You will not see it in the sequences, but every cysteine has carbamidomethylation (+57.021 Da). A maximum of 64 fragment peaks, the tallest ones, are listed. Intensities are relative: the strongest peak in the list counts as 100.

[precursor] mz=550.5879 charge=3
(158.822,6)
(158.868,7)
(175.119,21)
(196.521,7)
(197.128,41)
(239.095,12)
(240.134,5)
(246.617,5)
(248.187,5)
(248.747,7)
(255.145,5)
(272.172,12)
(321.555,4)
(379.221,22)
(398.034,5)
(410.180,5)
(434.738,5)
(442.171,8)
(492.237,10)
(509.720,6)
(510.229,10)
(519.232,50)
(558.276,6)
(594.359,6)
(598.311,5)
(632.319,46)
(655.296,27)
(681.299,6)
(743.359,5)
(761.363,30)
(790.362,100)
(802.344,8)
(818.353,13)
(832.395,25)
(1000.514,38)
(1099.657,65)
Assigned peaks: 175.119 y1; 272.172 y2; 519.232 y4; 632.319 y5; 761.363 y6; 832.395 y7; 492.237 b4; 246.617 b4^2; 655.296 b5; 818.353 b6; 509.720 b8^2; 255.145 y2-17; 743.359 y6-18; 790.362 a6
Peptide candidates:
  [Delta:H(2)C(2)]-HRGDYYAEISCPR [leaning, 70%]
Neutral mass: 1648.742 Da

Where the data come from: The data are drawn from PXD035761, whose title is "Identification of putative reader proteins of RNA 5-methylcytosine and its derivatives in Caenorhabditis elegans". Sample source (organism): Caenorhabditis elegans. Whole-worm lysate pulldown with biotinylated modified RNA baits; TCEP reduction, iodoacetamide alkylation, Lys-C/trypsin digestion, C18 desalting; nano RP-LC (50 cm EASY-Spray C18, 4 h gradient) on Q Exactive, DDA top-15 HCD; MaxQuant, iBAQ. Recorded for this sample: material: whole worm lysate, RNA bait pulldown; time: gravid adult; medium: NGM plates with E. coli HB101. Digestion: trypsin. Which instrument? Q Exactive. Where isotope peaks gave a fragment's charge, it was converted to its singly charged m/z.